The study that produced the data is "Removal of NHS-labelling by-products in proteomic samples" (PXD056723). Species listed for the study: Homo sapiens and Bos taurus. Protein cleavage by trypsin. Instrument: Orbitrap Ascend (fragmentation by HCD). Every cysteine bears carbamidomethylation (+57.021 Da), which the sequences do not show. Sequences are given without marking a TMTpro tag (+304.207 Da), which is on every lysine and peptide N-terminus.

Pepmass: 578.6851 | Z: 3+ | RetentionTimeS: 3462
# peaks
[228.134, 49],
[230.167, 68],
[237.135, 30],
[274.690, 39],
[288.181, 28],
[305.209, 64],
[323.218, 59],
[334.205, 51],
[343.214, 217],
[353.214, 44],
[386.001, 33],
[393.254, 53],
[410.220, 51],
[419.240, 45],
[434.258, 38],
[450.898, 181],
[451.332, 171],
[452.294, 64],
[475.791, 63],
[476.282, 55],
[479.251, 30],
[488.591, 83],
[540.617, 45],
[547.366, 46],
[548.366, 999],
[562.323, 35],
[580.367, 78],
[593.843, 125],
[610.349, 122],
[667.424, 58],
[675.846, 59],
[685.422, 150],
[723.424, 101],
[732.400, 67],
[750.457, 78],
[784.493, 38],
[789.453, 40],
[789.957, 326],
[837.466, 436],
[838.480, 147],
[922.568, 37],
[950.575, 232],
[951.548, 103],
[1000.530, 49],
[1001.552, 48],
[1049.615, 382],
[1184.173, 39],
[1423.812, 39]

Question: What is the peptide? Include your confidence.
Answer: FGTINIVHPK - 99%

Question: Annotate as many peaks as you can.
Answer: 274.690 is y2++ | 305.209 is tag ion | 343.214 is y3++ | 548.366 is y2+ | 593.843 is b8++ | 610.349 is b3+ | 685.422 is y3+ | 723.424 is b4+ | 784.493 is y4+ | 837.466 is b5+ | 1049.615 is b7+

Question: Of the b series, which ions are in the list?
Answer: b3, b4, b5, b7 and b8.

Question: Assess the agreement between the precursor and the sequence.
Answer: -8.7 ppm, based on a calculated m/z of 578.6901.

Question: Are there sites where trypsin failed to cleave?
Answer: There are none.